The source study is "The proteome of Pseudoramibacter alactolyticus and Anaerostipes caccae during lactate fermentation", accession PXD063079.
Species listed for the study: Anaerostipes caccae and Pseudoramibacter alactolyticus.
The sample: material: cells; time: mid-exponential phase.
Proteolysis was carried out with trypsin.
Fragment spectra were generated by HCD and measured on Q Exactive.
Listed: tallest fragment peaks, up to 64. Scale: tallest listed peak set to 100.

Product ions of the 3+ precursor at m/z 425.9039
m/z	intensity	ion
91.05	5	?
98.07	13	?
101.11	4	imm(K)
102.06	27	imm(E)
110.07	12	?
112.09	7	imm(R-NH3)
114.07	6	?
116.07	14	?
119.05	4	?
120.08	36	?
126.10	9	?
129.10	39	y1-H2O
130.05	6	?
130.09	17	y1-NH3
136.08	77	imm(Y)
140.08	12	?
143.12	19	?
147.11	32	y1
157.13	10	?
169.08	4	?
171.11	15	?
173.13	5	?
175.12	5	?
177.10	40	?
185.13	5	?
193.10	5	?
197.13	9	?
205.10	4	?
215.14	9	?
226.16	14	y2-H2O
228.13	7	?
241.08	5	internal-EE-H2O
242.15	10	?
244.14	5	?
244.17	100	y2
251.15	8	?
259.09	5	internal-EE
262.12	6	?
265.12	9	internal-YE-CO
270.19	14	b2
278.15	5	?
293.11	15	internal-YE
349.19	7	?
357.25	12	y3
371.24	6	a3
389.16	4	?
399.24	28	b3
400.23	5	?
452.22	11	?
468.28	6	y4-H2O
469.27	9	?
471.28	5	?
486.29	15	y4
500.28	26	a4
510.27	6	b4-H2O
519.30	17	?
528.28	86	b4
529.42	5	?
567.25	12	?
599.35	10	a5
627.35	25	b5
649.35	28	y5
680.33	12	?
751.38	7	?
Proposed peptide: RIEEVYEIPK (99%)
Chemical formula: C58H94N14O18; Calculated monoisotopic mass: 1274.6871 Da; Matched intensity: 62%; Species: Anaerostipes caccae; Neutral mass: 1274.690 Da; Order taken from the database: R1-I2